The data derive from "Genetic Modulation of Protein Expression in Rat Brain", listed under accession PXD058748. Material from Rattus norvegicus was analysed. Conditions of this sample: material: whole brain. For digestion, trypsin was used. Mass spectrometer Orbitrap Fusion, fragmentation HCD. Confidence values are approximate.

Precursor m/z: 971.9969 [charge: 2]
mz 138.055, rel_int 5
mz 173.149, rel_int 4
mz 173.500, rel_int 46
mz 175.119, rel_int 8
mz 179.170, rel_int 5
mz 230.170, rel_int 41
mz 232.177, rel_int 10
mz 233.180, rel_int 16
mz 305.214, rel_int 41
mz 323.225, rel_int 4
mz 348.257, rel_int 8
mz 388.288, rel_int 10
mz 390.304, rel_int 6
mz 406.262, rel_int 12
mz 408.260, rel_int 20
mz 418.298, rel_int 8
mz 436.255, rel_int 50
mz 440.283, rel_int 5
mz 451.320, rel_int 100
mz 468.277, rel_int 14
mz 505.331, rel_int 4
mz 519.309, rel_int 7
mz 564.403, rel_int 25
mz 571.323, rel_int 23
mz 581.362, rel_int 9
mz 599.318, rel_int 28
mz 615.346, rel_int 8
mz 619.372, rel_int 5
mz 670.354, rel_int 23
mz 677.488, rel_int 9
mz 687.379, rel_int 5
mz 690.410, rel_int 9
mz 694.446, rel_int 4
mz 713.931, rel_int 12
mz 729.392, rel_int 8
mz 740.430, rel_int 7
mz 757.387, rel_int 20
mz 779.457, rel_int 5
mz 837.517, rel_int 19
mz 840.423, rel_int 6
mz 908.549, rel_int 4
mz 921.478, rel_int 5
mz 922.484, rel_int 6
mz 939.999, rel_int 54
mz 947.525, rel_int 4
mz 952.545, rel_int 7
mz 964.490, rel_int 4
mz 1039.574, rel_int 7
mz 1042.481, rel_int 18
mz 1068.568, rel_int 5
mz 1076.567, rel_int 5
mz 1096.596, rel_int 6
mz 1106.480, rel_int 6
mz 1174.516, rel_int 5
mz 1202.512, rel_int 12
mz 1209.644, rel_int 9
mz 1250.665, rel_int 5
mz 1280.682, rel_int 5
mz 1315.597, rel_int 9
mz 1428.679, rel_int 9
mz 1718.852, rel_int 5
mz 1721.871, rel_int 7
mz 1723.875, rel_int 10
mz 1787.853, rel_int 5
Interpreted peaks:
451.320	y1
564.403	y2
677.488	y3
837.517	y4
952.545	y5
1039.574	y6
436.255	b1
599.318	b2
670.354	b3
757.387	b4
1106.480	b7
1209.644	y8-CH4SO
1280.682	y9-CH4SO
840.423	b5-CH4SO
1042.481	b7-CH4SO
1202.512	b8-CH4SO
1315.597	b9-CH4SO
1428.679	b10-CH4SO
408.260	a1
571.323	a2
729.392	a4
939.999	parent-CH4SO++
305.214	intact tag
Likeliest peptide: [TMTpro]-MYASM[Oxidation]SDC[Carbamidomethyl]LIK[TMTpro]
How sure: firm, 99%
Next best: nothing close
Mods: a TMTpro tag on the N-terminus, oxidation on M5, carbamidomethylation on C8 and a TMTpro tag on K11
Precursor mass error: -3.4 ppm
Bonds covered: 10 of 10
Species: Rattus norvegicus
Neutral mass: 1941.979 Da